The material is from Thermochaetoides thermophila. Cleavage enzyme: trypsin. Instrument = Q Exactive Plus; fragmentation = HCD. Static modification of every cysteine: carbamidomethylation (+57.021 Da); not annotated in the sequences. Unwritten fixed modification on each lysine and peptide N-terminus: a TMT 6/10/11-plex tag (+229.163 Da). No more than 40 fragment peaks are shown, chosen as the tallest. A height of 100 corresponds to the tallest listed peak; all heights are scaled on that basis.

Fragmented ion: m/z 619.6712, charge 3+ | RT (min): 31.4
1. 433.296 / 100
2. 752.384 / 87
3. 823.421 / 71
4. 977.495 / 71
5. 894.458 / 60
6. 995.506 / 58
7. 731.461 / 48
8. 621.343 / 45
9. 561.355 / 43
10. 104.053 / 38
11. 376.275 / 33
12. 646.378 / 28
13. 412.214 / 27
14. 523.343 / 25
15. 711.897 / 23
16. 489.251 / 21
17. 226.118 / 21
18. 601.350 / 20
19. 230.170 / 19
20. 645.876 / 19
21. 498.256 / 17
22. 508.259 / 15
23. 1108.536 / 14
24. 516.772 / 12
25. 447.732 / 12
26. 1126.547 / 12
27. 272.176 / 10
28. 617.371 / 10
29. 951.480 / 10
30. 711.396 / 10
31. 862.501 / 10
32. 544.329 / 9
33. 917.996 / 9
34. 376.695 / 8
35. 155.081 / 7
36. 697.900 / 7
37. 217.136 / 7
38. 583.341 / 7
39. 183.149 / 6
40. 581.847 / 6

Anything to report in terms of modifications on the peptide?
Negative.

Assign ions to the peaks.
M immonium 104.053, cleaved tag 230.170, y1 376.275, y2 433.296, b2 508.259, y3-NH3 544.329, y3 561.355, y4-NH3 601.350, b3 621.343, y5 731.461, b4 752.384, b5 823.421, y6 862.501, b6 894.458, b7-H2O 977.495, b7 995.506, b8-H2O 1108.536, b8 1126.547

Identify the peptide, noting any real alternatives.
YDLMAATMLGQGK - 0.99

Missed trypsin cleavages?
No site was missed.

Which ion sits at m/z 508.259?
The ion observed at m/z 508.259 is b2. It represents the first 2 residues (YD), charge 1+.